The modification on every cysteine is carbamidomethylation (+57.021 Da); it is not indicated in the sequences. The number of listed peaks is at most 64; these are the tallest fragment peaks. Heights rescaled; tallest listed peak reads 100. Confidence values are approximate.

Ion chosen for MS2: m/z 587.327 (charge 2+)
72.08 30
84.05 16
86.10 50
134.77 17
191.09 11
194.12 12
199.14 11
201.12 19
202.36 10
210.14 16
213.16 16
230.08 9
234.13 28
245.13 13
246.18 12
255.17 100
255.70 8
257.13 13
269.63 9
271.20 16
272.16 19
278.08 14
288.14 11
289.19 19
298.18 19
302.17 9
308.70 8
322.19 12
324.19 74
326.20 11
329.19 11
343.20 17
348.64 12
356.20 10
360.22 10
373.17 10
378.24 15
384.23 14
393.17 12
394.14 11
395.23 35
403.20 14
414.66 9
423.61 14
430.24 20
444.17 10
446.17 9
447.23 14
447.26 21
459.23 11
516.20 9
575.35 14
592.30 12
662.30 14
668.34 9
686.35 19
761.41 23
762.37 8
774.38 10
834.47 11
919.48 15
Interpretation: [+42.0106]-VLSAADKSNVK (high)
Mods: acetylation on the N-terminus; Elemental formula: C50H88N14O18; Explained intensity: 41%; Observed mass: 1172.639 Da; Order taken from the database: V1-L2, S3-A4, A5-D6, V10-K11
Matched peaks: imm. V 72.08, imm. L/I 86.10, y2 246.18, b2 255.17, internal LSA 272.16, b3-18 324.19, y3-17 343.20, y3 360.22, b4-18 395.23, y4 447.26, y5 575.35, y7 761.41, y9 919.48

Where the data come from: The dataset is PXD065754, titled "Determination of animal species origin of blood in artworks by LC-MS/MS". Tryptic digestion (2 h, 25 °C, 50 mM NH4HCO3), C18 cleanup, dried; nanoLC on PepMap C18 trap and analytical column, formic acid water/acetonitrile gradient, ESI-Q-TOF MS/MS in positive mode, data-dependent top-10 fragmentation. Recorded for this sample: extract: tryptic peptide digest. The peptides result from digestion with trypsin. Instrument for these spectra: timsTOF HT.